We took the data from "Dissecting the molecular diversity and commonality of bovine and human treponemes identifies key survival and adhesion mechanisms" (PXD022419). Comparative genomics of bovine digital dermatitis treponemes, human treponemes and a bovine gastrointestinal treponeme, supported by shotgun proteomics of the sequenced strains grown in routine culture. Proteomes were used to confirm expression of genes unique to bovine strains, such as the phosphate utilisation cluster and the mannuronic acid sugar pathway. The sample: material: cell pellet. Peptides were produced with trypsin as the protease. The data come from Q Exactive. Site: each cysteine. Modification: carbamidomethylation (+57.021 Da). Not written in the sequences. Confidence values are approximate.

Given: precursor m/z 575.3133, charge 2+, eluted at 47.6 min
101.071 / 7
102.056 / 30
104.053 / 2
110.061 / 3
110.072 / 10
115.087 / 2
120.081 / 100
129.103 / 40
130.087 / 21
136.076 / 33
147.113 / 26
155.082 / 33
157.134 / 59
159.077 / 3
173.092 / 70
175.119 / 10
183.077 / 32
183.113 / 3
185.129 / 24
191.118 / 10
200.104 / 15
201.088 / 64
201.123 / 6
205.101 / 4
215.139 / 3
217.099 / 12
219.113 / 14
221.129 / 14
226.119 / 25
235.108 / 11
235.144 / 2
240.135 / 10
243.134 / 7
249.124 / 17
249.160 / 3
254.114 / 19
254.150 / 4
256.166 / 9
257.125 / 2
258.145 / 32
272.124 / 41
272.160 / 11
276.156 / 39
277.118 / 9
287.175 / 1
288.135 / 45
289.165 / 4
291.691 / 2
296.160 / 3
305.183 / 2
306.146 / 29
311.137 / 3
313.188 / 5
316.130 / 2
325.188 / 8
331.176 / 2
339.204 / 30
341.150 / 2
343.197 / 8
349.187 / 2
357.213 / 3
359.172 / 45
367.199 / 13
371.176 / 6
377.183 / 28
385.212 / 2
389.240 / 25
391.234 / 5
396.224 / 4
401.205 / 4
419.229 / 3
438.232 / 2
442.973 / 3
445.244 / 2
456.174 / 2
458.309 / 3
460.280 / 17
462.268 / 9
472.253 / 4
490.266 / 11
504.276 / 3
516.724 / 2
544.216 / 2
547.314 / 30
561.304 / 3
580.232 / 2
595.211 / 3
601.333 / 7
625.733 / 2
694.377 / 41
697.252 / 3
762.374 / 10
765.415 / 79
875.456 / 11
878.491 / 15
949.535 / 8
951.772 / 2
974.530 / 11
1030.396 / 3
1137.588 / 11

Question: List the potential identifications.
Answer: EAAIAFSAIEK (99%)

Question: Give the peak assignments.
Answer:
102.056	a1
120.081	immonium F
129.103	y1-18
130.087	y1-17
147.113	y1
157.134	int. AI-28
159.077	int. SA
173.092	a2
183.077	b2-18
185.129	int. AI
191.118	int. AF-28
201.088	b2
215.139	int. IE-28
217.099	int. FS-18
219.113	int. AF
235.108	int. FS
243.134	int. IE
254.114	b3-18
254.150	int. SAI-18
256.166	int. AAI
258.145	y2-18
272.124	b3
272.160	int. SAI
276.156	y2
288.135	int. AFS-18
306.146	int. AFS
357.213	a4
367.199	b4-18
377.183	int. AFSA
385.212	b4
389.240	y3
401.205	int. SAIE
419.229	int. IAFS
438.232	b5-18
460.280	y4
547.314	y5
694.377	y6
765.415	y7
878.491	y8
949.535	y9
Apparently also in the isolation window: FEAQIYVLSKEEGGR, charge 3, m/z 575.97; its peaks: y1 175.119, b2 277.118, y7 762.374, y8 875.456, y9 974.530, y10 1137.588